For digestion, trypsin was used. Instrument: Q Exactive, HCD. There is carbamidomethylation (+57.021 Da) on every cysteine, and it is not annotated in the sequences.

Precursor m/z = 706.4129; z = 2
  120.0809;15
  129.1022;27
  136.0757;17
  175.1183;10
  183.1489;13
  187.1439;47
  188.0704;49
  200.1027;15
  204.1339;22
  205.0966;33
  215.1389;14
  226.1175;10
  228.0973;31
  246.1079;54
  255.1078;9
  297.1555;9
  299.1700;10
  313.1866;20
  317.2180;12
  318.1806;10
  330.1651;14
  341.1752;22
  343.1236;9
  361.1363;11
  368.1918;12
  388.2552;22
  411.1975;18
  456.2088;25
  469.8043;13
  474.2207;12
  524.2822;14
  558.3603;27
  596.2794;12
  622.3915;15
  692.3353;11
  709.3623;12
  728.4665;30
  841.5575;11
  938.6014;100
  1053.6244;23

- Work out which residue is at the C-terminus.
  Residue: lysine (K).

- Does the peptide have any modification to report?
  No modification to report.

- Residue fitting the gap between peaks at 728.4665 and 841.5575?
  The difference is 113.0910, which corresponds to leucine or isoleucine (L/I), residue mass 113.0841.

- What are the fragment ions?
  y1-18 (129.1022); TL-28 internal (187.1439); y2 (204.1339); TL internal (215.1389); b3-18 (228.0973); b3 (246.1079); y3 (317.2180); TLD internal (330.1651); y4 (388.2552); b5-18 (456.2088); y10^2 (469.8043); b5 (474.2207); y6 (558.3603); y8 (728.4665); y9 (841.5575); y10 (938.6014); y11 (1053.6244)

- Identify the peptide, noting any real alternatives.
  1. SGTLDPLGIGIALGK, very high, 99%

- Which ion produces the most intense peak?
  The identity of the m/z 938.6014 peak is y10: the last 10 residues (PLGIGIALGK), charge 1+.

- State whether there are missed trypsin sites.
  Zero missed sites.